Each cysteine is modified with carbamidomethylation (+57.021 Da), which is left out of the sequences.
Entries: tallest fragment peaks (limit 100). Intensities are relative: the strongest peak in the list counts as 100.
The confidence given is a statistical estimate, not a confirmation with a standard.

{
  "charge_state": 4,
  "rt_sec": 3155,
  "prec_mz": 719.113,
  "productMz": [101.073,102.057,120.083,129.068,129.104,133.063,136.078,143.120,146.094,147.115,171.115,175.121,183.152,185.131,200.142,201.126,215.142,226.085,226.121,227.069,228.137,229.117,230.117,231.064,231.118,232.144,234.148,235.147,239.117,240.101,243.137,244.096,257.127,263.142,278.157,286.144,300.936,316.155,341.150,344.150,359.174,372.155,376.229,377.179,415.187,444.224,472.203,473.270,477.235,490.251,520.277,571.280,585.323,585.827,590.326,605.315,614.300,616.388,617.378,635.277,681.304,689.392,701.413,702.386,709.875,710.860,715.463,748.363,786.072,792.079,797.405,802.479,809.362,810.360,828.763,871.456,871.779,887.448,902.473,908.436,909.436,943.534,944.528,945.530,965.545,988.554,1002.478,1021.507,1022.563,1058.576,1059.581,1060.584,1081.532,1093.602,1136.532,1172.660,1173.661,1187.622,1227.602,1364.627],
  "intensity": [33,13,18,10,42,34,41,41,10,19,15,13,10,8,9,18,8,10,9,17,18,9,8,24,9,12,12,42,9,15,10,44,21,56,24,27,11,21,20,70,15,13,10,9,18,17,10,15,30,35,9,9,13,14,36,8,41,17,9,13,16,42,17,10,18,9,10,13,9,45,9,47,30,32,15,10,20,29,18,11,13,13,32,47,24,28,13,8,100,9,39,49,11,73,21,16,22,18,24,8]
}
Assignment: DQQQPDTEKPIVTEKDMEQIIEMK
P(correct): 0.90
Mods: none
Monoisotopic mass: 2872.3834 Da
Matched intensity: 16%
Backbone bonds with an ion: 10 of 23
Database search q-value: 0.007
Protein match: ATP-dependent Clp protease ATP-binding subunit (RAK27_07460, A0AAW9K242)
Residues: 392-415
Species: Carnobacterium maltaromaticum
Neutral mass: 2872.423 Da
Fragment ions: 792.08 -> y20^3, 244.10 -> b2, 129.10 -> y1-H2O, 101.07 -> imm(Q), 278.16 -> y2, 1136.53 -> y9, 147.12 -> y1, 902.47 -> y15^2, 1187.62 -> y20^2, 227.07 -> b2-NH3, 372.16 -> b3, 102.06 -> imm(E), 226.09 -> b2-H2O, 797.41 -> y13^2, 520.28 -> y4, 1021.51 -> y8
Apparently also in the isolation window: KPYVVNIEEATVQNDNYR [z=3] - 175.12 -> y1, 681.30 -> y5, 809.36 -> y6, 908.44 -> y7, 943.53 -> b8

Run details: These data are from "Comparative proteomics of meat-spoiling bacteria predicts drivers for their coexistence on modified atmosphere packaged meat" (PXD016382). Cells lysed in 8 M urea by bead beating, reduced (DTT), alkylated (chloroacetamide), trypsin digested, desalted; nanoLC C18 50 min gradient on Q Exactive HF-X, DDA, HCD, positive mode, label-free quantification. Sample conditions: material: bacterial cells; medium: meat simulation medium; time: exponential growth phase. Digest: trypsin. The peptide ions were fragmented by HCD; the mass spectrometer was Q Exactive HF-X.